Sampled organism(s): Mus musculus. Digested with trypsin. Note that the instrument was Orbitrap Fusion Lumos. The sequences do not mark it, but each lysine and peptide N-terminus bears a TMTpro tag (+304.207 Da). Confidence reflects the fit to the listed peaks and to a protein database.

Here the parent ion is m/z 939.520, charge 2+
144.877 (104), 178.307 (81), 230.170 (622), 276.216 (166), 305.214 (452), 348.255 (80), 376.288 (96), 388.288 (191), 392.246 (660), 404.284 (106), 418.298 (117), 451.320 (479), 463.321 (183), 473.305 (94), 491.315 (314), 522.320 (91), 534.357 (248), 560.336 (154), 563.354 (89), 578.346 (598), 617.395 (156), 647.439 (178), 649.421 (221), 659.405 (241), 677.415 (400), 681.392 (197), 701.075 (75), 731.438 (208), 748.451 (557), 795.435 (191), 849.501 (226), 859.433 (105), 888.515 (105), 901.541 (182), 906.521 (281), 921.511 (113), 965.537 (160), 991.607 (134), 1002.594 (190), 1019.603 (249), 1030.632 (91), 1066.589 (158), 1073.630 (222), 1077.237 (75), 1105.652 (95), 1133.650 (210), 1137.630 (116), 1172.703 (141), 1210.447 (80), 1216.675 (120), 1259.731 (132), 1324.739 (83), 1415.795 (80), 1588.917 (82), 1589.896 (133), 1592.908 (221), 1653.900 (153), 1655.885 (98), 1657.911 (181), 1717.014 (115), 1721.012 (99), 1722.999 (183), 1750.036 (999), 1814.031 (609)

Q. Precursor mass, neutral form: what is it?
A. In daltons, 1877.025, from (m/z − 1.00728) × 2.

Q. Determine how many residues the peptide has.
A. Residue count: 12.

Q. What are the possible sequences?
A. SVSVATGLNM[Oxidation]M[Oxidation]K, firm, 99%

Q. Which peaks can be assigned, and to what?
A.
whole tag	305.214
b1	392.246
y1	451.320
a2	463.321
b2-18	473.305
b2	491.315
y2-64	534.357
b3-18	560.336
b3	578.346
a4	649.421
b4-18	659.405
b4	677.415
y3-64	681.392
b5	748.451
y4-64	795.435
b6	849.501
y4	859.433
b7-18	888.515
b7	906.521
y6-64	965.537
a8	991.607
b8	1019.603
y7-64	1066.589
a9	1105.652
b9	1133.650
y8-64	1137.630